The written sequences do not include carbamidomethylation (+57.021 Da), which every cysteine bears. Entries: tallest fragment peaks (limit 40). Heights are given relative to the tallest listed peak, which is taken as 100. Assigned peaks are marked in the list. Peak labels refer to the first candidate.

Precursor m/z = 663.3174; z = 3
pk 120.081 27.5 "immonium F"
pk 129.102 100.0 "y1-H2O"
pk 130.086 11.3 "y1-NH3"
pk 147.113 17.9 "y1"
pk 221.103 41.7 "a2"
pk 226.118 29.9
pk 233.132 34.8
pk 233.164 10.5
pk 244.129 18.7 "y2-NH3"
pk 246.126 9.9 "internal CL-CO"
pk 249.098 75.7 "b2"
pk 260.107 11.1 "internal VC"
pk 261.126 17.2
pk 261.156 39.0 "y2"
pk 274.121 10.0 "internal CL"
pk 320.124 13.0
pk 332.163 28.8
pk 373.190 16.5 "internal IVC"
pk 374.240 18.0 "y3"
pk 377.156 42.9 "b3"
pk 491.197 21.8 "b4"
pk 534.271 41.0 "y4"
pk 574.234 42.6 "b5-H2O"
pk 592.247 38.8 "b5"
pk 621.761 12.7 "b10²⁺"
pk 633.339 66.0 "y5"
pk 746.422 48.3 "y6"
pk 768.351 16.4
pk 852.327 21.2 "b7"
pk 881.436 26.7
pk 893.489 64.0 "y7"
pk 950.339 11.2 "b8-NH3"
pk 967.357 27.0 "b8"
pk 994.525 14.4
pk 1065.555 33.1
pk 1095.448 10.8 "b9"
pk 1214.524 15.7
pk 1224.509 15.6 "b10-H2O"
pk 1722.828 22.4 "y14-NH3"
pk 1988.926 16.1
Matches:
* (pyro)-QHQNTMEDKFIVCLNK (confidence 99%)
Formula: C85H134N24O27S2; Backbone bonds with an ion: 13 of 15; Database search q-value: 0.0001; Neutral mass: 1986.930 Da

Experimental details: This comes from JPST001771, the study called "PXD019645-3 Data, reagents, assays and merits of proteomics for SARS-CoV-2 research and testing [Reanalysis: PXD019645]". Experimental condition: material: cells. The digesting enzyme was trypsin. Instrument = Orbitrap Fusion Lumos.